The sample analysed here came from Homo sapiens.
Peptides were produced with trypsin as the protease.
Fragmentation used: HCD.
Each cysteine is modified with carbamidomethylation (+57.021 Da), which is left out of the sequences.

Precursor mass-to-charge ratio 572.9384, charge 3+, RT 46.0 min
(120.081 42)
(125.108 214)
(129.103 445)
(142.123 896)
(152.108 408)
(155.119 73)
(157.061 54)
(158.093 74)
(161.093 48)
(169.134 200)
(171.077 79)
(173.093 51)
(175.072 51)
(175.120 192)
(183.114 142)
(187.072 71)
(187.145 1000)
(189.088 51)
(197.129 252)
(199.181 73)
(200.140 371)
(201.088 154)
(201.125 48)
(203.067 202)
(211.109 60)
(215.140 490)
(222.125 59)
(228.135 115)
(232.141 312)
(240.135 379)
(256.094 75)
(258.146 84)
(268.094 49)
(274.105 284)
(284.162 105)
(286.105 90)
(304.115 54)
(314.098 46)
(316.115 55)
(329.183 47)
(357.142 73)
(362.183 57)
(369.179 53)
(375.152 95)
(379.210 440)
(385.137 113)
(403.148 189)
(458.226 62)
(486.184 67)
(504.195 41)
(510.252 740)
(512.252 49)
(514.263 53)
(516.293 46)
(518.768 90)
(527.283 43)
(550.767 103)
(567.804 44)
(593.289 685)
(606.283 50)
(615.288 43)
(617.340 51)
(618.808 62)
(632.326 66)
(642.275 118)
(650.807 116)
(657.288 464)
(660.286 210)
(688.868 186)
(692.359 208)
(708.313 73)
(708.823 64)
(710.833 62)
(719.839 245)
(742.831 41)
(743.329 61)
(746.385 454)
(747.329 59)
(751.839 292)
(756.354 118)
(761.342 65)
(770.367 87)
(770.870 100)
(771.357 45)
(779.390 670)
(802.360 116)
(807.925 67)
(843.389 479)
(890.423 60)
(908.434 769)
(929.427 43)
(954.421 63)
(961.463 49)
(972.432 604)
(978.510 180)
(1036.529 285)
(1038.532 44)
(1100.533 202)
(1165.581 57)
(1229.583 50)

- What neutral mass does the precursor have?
  That works out to 1715.793 Da: (m/z − 1.00728) × 3.

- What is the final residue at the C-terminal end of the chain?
  Arginine, symbol R.

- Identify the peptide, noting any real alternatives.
  LTSDAEKESVM(ox)MFGR
Estimated probability: 98%

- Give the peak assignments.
  187.15  a2
908.43  y8-CH4SO
510.25  y4
593.29  y5-CH4SO
779.39  y7-CH4SO
972.43  y8
215.14  b2
843.39  y7
657.29  y5
379.21  y3
232.14  y2
751.84  y13 2+
1036.53  y9-CH4SO
274.11  int SDA
197.13  b2-H2O
719.84  y13-CH4SO 2+
692.36  y6-CH4SO
1100.53  y9
175.12  y1
403.15  int SDAE
756.35  y6
802.36  y14 2+
650.81  y11 2+
284.16  b3-H2O
550.77  y9 2+
770.87  y14-CH4SO 2+ M+1
375.15  int TSDA
518.77  y9-CH4SO 2+
286.11  int TSD-H2O
770.37  y14-CH4SO 2+
256.09  int SDA-H2O
158.09  y1-NH3
954.42  y8-H2O
458.23  int AEKE
618.81  y11-CH4SO 2+
743.33  b13 2+
362.18  y3-NH3
316.12  int DAE
304.12  int TSD
606.28  y10-H2O 2+
1229.58  y10
329.18  int AEK
615.29  y10 2+
120.08  imm(F)
742.83  y13-H2O 2+

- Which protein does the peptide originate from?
  S1 RNA-binding domain-containing protein 1 (SRBD1, Q8N5C6), residues 509 to 523.